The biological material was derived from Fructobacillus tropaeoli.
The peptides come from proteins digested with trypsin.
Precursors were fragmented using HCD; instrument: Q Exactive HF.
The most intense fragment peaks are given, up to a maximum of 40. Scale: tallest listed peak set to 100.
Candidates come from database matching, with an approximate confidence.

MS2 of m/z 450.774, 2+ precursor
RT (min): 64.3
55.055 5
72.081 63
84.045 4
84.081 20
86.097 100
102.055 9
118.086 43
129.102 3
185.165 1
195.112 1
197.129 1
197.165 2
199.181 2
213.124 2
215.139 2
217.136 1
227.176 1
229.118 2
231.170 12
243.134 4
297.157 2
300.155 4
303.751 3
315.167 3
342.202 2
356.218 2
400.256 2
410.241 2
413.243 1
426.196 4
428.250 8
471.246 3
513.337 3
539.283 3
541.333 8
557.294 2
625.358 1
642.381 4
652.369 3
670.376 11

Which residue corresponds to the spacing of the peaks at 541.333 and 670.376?
Between the peaks lies a gap of 129.043, matching glutamate (E), for which the residue mass is 129.043.

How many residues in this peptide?
A total of 8 residues.

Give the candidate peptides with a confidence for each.
KADLLELV
Reliability: 99%

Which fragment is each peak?
118.086 = y1, 231.170 = y2, 315.167 = b3, 428.250 = b4, 541.333 = b5, 670.376 = b6, 342.202 = y3-H2O, 297.157 = b3-H2O, 410.241 = b4-H2O, 652.369 = b6-H2O, 400.256 = a4, 513.337 = a5, 642.381 = a6, 199.181 = int LL-CO, 215.139 = int LE-CO, 227.176 = int LL, 229.118 = int DL, 243.134 = int LE, 300.155 = int ADL, 356.218 = int LLE, 471.246 = int DLLE, 72.081 = imm V, 84.045 = imm E-H2O, 84.081 = imm K-NH3, 86.097 = imm L/I, 102.055 = imm E